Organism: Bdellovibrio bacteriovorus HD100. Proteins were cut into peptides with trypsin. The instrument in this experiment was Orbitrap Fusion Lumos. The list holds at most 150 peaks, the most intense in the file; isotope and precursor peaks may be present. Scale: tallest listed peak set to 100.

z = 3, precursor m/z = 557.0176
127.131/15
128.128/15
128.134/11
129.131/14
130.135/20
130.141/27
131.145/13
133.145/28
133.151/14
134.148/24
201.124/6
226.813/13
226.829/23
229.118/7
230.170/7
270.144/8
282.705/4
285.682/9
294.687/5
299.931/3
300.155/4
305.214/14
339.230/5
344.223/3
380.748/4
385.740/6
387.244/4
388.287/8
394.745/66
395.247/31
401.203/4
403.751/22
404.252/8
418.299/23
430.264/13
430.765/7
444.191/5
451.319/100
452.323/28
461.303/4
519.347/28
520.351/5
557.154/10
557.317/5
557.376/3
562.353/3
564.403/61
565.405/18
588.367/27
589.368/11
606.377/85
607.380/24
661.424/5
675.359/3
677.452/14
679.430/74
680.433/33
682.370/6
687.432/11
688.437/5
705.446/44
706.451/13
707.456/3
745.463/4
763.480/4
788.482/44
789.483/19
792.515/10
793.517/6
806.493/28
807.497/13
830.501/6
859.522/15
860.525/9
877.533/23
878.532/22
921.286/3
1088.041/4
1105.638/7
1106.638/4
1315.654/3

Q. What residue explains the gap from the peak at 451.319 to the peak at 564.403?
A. The step is 113.084; leucine or isoleucine (L/I) has residue mass 113.084 and matches it.

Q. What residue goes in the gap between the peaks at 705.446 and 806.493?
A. A residue mass of 101.048, that of threonine (T), matches the observed gap of 101.047.

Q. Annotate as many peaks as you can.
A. 127.131 -> tag reporter, 128.128 -> tag reporter, 128.134 -> tag reporter, 129.131 -> tag reporter, 130.135 -> tag reporter, 130.141 -> tag reporter, 131.145 -> tag reporter, 133.145 -> tag reporter, 133.151 -> tag reporter, 134.148 -> tag reporter, 201.124 -> internal VT, 229.118 -> internal ID, 282.705 -> y2^2, 300.155 -> internal AID, 305.214 -> whole tag, 401.203 -> internal TAID, 418.299 -> b1, 451.319 -> y1, 452.323 -> y1 M+1, 519.347 -> b2, 520.351 -> b2 M+1, 564.403 -> y2, 565.405 -> y2 M+1, 588.367 -> b3-H2O, 589.368 -> b3-H2O M+1, 606.377 -> b3, 607.380 -> b3 M+1, 661.424 -> y3-H2O, 677.452 -> a4, 679.430 -> y3, 680.433 -> y3 M+1, 687.432 -> b4-H2O, 688.437 -> b4-H2O M+1, 705.446 -> b4, 706.451 -> b4 M+1, 707.456 -> b4 M+2, 788.482 -> b5-H2O, 789.483 -> b5-H2O M+1, 792.515 -> y4, 793.517 -> y4 M+1, 806.493 -> b5, 807.497 -> b5 M+1, 859.522 -> b6-H2O, 860.525 -> b6-H2O M+1, 877.533 -> b6, 878.532 -> b6 M+1, 1105.638 -> b8, 1106.638 -> b8 M+1

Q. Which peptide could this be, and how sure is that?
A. [TMTpro]-LTSVTAIDLK[TMTpro] (prob. 99%)

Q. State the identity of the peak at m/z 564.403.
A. At m/z 564.403: y2, corresponding to the last 2 residues (LK), charge 1+.

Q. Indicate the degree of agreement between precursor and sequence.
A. theoretical_mz=557.0179; error=-0.5 ppm.

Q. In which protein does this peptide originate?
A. FecR protein domain-containing protein (Bd1740, Q6MM97), residues 190 to 199.